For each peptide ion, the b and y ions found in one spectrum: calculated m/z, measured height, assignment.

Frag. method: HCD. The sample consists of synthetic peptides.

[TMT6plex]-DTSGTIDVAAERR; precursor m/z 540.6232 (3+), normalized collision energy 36
166.114 55 y_2 2+
175.119 34 y_1
266.154 3 y_4 2+
301.672 8 y_5 2+
331.220 7 y_2
345.197 10 b_1
351.206 100 y_6 2+
408.720 6 y_7 2+
446.245 8 b_2
465.262 3 y_8 2+
515.786 1 y_9 2+
533.277 8 b_3
544.296 2 y_10 2+
587.812 2 y_11 2+
590.298 16 b_4
602.337 11 y_5
638.336 11 y_12 2+
691.346 31 b_5
701.405 5 y_6
723.375 6 b_12 2+
804.430 3 b_6
816.432 3 y_7
919.457 26 b_7
1018.525 1 b_8
1289.642 1 b_11

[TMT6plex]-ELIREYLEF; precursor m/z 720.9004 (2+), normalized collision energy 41
166.086 27 y_1
359.213 54 b_1
371.245 37 b_4 2+
435.766 27 b_5 2+
472.297 100 b_2
517.298 35 b_6 2+
573.840 23 b_7 2+
585.381 75 b_3
638.361 29 b_8 2+
856.420 13 y_6
870.525 6 b_5
969.504 15 y_7
1033.588 12 b_6
1082.588 48 y_8

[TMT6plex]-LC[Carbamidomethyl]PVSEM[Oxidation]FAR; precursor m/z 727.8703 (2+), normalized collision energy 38
175.119 80 y_1
246.156 14 y_2
343.254 100 b_1
393.224 17 y_3
503.285 92 b_2
540.260 4 y_4
600.338 5 b_3
669.302 1 y_5
699.406 35 b_4
756.334 1 y_6
786.438 18 b_5
855.403 1 y_7
915.481 33 b_6
952.456 5 y_8
1062.516 3 b_7
1112.486 2 y_9

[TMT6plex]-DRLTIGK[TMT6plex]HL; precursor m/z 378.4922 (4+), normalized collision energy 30
132.102 9 y_1
251.153 5 b_2 2+
269.161 4 y_2
342.224 2 y_4 2+
345.197 2 b_1
358.219 2 b_4 2+
389.591 3 y_8 3+
398.766 2 y_5 2+
414.936 100 b_7 3+
443.271 3 b_6 2+
449.290 3 y_6 2+
460.622 58 b_8 3+
621.900 2 b_7 2+

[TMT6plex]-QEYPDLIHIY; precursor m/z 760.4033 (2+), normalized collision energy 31
295.165 3 y_2
358.229 3 b_1
432.224 18 y_3
487.271 6 b_2
545.308 2 y_4
613.324 46 b_8 2+
650.335 17 b_3
658.392 1 y_5
669.866 4 b_9 2+
862.414 40 b_5
870.472 1 y_7
975.498 53 b_6
1088.583 100 b_7
1225.641 3 b_8

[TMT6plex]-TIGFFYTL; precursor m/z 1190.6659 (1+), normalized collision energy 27
233.150 2 y_2
331.218 29 b_1
396.213 2 y_3
444.302 55 b_2
501.323 33 b_3
648.392 77 b_4
795.460 100 b_5
860.455 5 y_7
958.524 89 b_6
1059.571 54 b_7

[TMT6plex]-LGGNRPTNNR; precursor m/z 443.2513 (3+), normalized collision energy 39
175.119 97 y_1
289.162 11 y_2
301.156 9 y_5 2+
343.254 22 b_1
364.224 41 b_5 2+
400.276 15 b_2
403.205 21 y_3
457.297 33 b_3
493.250 20 y_9 2+
504.252 22 y_4
520.296 16 b_8 2+
571.340 25 b_4
577.317 23 b_9 2+
601.305 100 y_5

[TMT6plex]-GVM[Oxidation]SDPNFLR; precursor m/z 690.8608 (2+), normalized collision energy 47
175.119 73 y_1
287.192 46 b_1
288.203 20 y_2
386.260 32 b_2
435.271 6 y_3
533.295 8 b_3
549.314 3 y_4
646.367 100 y_5
735.354 4 b_5
761.394 3 y_6
848.426 2 y_7